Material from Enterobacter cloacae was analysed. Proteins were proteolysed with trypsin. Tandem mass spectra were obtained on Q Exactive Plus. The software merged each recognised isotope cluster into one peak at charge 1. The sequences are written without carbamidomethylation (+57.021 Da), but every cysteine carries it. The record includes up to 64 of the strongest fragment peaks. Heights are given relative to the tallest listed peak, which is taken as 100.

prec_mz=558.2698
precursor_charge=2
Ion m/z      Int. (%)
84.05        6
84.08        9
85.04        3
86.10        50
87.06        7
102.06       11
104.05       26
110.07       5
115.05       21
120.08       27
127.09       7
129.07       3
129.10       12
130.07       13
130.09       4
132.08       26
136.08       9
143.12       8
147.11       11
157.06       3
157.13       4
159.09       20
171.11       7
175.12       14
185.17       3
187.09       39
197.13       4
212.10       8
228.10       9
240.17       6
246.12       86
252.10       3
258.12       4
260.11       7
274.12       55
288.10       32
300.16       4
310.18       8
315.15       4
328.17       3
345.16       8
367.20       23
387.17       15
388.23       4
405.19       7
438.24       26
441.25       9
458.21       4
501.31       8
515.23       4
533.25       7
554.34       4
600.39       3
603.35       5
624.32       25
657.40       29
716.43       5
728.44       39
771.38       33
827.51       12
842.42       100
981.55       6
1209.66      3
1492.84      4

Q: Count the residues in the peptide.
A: 9 residues long.

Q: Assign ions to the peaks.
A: 147.11 is y1 +K; 310.18 is y2 +Y; 367.20 is y3 +G; 438.24 is y4 +A; 624.32 is y5 +W; 771.38 is y6 +F; 842.42 is y7 +A; 274.12 is b2 +SW; 345.16 is b3 +A; 129.10 is y1-H2O; 130.09 is y1-NH3; 246.12 is a2; 129.07 is internal AG; 258.12 is internal WA; 315.15 is internal WAG; 405.19 is internal WAF; 84.08 is imm(K-NH3); 120.08 is imm(F); 136.08 is imm(Y); 159.09 is imm(W)

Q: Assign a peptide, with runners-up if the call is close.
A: SWAFWAGYK (confidence 0.99)

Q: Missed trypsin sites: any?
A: There are none.